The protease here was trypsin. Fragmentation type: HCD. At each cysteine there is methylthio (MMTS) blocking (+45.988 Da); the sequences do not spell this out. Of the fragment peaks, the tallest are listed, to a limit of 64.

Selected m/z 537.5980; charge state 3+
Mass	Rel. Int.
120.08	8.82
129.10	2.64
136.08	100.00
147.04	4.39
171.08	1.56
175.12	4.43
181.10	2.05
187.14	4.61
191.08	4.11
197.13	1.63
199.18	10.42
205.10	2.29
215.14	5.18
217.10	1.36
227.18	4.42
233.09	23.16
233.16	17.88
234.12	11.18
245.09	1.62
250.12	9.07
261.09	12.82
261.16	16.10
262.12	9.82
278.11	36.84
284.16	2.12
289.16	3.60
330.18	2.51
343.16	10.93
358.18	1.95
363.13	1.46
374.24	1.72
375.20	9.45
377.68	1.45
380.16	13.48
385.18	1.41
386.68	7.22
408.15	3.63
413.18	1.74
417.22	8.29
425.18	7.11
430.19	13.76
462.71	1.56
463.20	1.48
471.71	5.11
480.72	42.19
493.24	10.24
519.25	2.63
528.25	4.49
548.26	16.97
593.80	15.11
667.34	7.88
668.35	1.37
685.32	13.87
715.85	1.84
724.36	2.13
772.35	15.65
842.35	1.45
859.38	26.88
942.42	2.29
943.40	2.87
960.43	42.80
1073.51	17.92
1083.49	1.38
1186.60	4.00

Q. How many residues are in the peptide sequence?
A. Peptide length = 13 residues.

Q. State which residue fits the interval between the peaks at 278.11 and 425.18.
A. The spacing of 147.07 matches phenylalanine (F), whose residue mass is 147.07.

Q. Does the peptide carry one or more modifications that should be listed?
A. No modification to report.

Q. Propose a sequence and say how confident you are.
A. YNFLITSSHMQNR
Match confidence: high

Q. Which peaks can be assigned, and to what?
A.
* 175.12 = y1
* 289.16 = y2
* 417.22 = y3
* 548.26 = y4
* 685.32 = y5
* 343.16 = y5^2
* 772.35 = y6
* 386.68 = y6^2
* 859.38 = y7
* 430.19 = y7^2
* 960.43 = y8
* 480.72 = y8^2
* 1073.51 = y9
* 1186.60 = y10
* 593.80 = y10^2
* 667.34 = y11^2
* 724.36 = y12^2
* 278.11 = b2
* 425.18 = b3
* 377.68 = y6-H2O^2
* 842.35 = y7-NH3
* 942.42 = y8-H2O
* 943.40 = y8-NH3
* 471.71 = y8-H2O^2
* 528.25 = y9-H2O^2
* 715.85 = y12-NH3^2
* 261.09 = b2-NH3
* 408.15 = b3-NH3
* 250.12 = a2
* 187.14 = internal-IT-CO
* 197.13 = internal-IT-H2O
* 199.18 = internal-LI-CO
* 215.14 = internal-IT
* 227.18 = internal-LI
* 233.16 = internal-FL-CO
* 234.12 = internal-NF-CO
* 261.16 = internal-FL
* 262.12 = internal-NF
* 374.24 = internal-FLI
* 375.20 = internal-NFL
* 413.18 = internal-TSSH
* 120.08 = imm(F)
* 136.08 = imm(Y)

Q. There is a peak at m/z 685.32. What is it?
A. The signal at m/z 685.32 corresponds to y5, namely the last 5 residues (HMQNR), charge 1+.

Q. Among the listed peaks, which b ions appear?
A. b2 and b3.

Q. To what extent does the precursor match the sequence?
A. The expected m/z is 537.5963, making the error +3.1 ppm.